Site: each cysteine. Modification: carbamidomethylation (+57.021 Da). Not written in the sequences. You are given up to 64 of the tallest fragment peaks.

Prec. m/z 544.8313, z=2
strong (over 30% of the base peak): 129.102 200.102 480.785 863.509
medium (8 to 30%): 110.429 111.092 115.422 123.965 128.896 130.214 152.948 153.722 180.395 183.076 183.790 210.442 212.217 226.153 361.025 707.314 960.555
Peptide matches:
- KPRKVSVFGA (prob. 0.60)
- KPPPRPTAPK (prob. 0.15)
Ions assigned (first sequence): {"y9^2": 480.785, "y8": 863.509, "b2": 226.153, "y9": 960.555}

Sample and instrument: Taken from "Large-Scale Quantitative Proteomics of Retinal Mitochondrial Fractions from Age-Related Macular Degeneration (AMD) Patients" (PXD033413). In terms of species, the sample is from Homo sapiens. The sample: material: retinal pigment epithelium, organelle-enriched fraction; clinical group: early AMD (Minnesota Grading System stage 2). Enzyme: trypsin. Spectra from Orbitrap Fusion Lumos.